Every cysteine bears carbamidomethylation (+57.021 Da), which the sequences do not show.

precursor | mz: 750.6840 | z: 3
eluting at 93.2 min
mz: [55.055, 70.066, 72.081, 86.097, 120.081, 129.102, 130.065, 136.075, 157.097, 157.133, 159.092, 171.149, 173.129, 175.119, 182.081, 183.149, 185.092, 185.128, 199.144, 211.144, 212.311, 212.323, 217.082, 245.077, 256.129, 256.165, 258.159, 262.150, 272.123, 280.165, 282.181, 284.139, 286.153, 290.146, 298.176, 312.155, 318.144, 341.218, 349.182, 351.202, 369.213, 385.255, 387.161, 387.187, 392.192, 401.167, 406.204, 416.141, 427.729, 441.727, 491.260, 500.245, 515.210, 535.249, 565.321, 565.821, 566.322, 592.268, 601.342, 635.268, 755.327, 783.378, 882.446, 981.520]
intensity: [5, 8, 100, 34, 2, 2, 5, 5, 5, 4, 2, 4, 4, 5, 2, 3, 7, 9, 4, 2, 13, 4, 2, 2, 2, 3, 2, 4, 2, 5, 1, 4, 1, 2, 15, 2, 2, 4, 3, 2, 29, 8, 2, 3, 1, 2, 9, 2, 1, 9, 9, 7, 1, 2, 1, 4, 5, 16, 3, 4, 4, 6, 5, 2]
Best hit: DRDIPWVVVGDENYGEGSSR
Assignment confidence: 99%
Other contenders: none close
PTMs: none | Chemical formula: C96H144N28O35 | Calculated mass: 2249.0349 Da | Precursor error: -2.1 ppm | Matched intensity: 66% | Backbone bonds with an ion: 12 of 19 | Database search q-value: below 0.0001 | Stretches of unproven order: D1-D3, P5-W6, V9-N13
What each peak is:
ion	m/z
P immonium	70.066
V immonium	72.081
L/I immonium	86.097
int. VG-CO	129.102
Y immonium	136.075
int. VG	157.097
W immonium	159.092
int. VV-CO	171.149
y1	175.119
int. IP-CO	183.149
int. VV	199.144
int. IP	211.144
int. DE-CO	217.082
int. DE	245.077
int. VVG	256.165
int. WV-CO	258.159
y2	262.150
int. VGD	272.123
int. PW	284.139
int. WV	286.153
b5-H2O 2+	290.146
y3	349.182
b3	387.161
b6 2+	392.192
int. VGDE	401.167
y4	406.204
int. GDEN	416.141
b7 2+	441.727
b8 2+	491.260
b4	500.245
y5	535.249
y6	592.268
y12 2+	635.268
y7	755.327
b6	783.378
b7	882.446
b8	981.520

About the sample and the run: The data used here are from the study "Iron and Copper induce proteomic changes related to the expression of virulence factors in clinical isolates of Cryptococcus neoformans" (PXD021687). organism=Cryptococcus neoformans VNI. Sample details: strain: clinical isolate 2807 (VNI); material: cytoplasmic protein extract of yeast cells; medium: minimal medium. Digest: trypsin. MS used: Q Exactive HF.